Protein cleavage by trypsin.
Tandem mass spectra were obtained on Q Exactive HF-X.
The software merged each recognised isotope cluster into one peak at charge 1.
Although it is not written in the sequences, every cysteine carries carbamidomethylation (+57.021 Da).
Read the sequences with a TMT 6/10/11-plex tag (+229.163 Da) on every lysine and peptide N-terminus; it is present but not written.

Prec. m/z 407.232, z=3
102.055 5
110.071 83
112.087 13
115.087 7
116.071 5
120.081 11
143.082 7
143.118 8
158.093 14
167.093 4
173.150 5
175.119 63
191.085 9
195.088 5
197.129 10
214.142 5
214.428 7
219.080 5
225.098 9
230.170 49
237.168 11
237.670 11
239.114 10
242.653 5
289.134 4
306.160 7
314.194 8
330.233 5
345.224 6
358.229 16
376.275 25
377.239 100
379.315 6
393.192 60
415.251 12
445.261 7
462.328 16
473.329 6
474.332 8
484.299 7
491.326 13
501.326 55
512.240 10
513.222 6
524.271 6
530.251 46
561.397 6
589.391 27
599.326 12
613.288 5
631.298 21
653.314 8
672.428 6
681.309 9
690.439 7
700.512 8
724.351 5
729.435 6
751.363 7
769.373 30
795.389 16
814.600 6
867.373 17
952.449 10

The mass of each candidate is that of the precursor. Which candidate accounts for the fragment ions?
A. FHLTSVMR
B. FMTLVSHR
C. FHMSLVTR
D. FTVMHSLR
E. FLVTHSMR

E, sequence FLVTHSMR. How many b and y ions does each candidate match? 4 for A, 2 for B, 2 for C, 2 for D and 8 for E.

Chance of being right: 99%
Peak assignments: 110.071 [immonium H] | 112.087 [immonium R-NH3] | 120.081 [immonium F] | 158.093 [y1-NH3+] | 175.119 [y1+] | 191.085 [int(SM-CO)] | 219.080 [int(SM)] | 225.098 [int(HS)] | 230.170 [intact tag] | 239.114 [int(TH)] | 289.134 [y2-NH3+] | 306.160 [y2+] | 377.239 [b1+] | 393.192 [y3+] | 462.328 [a2+] | 512.240 [y4-H2O+] | 513.222 [y4-NH3+] | 530.251 [y4+] | 561.397 [a3+] | 589.391 [b3+] | 613.288 [y5-H2O+] | 631.298 [y5+] | 672.428 [b4-H2O+] | 690.439 [b4+]